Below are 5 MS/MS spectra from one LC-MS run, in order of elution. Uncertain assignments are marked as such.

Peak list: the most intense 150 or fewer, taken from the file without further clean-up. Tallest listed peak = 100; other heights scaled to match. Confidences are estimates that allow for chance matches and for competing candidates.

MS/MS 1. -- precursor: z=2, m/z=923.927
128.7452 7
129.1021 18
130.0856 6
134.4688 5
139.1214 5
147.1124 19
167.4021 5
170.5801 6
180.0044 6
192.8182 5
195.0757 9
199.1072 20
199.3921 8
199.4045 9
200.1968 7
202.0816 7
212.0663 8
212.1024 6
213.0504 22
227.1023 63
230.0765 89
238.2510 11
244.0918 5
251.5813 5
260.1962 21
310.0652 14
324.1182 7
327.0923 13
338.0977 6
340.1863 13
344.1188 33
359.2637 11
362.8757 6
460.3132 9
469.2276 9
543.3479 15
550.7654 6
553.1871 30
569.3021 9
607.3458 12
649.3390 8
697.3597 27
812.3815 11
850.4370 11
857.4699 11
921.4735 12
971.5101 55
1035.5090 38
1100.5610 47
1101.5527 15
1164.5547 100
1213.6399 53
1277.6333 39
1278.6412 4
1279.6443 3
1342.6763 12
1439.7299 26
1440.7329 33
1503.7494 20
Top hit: NDNPEIENANEM[+15.9949]TVLK
Assignment confidence: 99%
Close rivals: none in contention
Calculated monoisotopic mass: 1845.8415 Da
Marked peaks:
y1-H2O	129.1021
y1-NH3	130.0856
y1	147.1124
int PE-CO	199.1072
a2	202.0816
b2-H2O	212.0663
int NP	212.1024
b2-NH3	213.0504
int PE	227.1023
b2	230.0765
int EN	244.0918
y2	260.1962
b3-NH3	327.0923
int PEI	340.1863
b3	344.1188
y3	359.2637
y4	460.3132
int PEIE	469.2276
y5-CH4SO	543.3479
b5-NH3	553.1871
y5	607.3458
y7	850.4370
y8-CH4SO	857.4699
y8	921.4735
y9-CH4SO	971.5101
y9	1035.5090
y10-CH4SO	1100.5610
y10	1164.5547
y11-CH4SO	1213.6399
y11	1277.6333
y11 isotope	1278.6412
y11 2nd isotope	1279.6443
y12-CH4SO	1342.6763
y13-CH4SO	1439.7299
y13-CH4SO isotope	1440.7329

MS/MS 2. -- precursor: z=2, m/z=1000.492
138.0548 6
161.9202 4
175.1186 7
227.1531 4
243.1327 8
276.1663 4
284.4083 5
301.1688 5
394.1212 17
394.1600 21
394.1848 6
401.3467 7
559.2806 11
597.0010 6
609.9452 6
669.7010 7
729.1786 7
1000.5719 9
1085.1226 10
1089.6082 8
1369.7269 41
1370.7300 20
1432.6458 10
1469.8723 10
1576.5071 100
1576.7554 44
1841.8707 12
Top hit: IEMSPPPGSVM[+15.9949]VSLPGETR
Assignment confidence: 40%
Close rivals: IEM[+15.9949]SPPPGSVMVSLPGETR - 15%
The peaks do not settle the modification site.
Marked peaks (first sequence):
y1	175.1186
b2	243.1327
y2	276.1663
y5	559.2806

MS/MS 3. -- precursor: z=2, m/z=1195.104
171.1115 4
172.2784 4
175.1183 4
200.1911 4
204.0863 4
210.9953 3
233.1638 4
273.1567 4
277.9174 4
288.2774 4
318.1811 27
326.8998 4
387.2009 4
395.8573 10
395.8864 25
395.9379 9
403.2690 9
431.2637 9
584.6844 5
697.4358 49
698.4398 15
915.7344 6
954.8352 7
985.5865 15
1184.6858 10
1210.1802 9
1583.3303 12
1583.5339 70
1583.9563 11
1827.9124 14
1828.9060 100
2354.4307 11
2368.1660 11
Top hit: AVFLMPTESDDAQTSVPLALQR
Assignment confidence: 90%
Close rivals: none in contention
Calculated monoisotopic mass: 2388.1995 Da
Marked peaks:
b2	171.1115
y1	175.1183
b3	318.1811
a4	403.2690
b4	431.2637
y6	697.4358
y6 isotope	698.4398
y17	1827.9124

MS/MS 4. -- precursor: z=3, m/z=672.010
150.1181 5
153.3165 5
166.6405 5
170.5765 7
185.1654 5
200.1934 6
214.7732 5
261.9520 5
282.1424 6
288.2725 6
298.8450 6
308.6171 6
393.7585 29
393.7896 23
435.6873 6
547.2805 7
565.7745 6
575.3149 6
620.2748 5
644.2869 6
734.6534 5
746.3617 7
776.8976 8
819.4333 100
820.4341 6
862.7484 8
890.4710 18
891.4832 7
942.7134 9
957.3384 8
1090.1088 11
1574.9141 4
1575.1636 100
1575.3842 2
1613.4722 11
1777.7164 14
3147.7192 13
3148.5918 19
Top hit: EALDTGGPLAQAAPFLTGER
Assignment confidence: 60%
Close rivals: none in contention
Marked peaks:
y5	575.3149
b7	644.2869
y7	819.4333
y7 isotope	820.4341
y8	890.4710

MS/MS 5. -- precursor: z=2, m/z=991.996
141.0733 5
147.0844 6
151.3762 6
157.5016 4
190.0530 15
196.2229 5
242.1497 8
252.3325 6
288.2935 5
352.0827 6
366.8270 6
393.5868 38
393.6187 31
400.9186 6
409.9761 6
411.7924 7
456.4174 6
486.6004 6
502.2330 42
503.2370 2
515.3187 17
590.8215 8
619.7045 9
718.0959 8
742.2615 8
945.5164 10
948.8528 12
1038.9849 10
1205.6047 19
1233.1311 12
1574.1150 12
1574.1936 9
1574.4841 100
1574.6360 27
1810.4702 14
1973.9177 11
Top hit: [+42.0106]-M[+15.9949]LQAIYPYEGPFPGTLK
Assignment confidence: 90%
Close rivals: none in contention
Calculated monoisotopic mass: 1981.9859 Da
Marked peaks:
b1	190.0530
b4	502.2330
b4 isotope	503.2370
y5	515.3187

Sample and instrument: Sample organism: Schistosoma mansoni. Recorded for this sample: material: esophageal fragment of adult worm; time: adult, 45 days after mouse infection. Proteins were proteolysed with trypsin. The mass spectrometer used for acquisition was Q Exactive HF.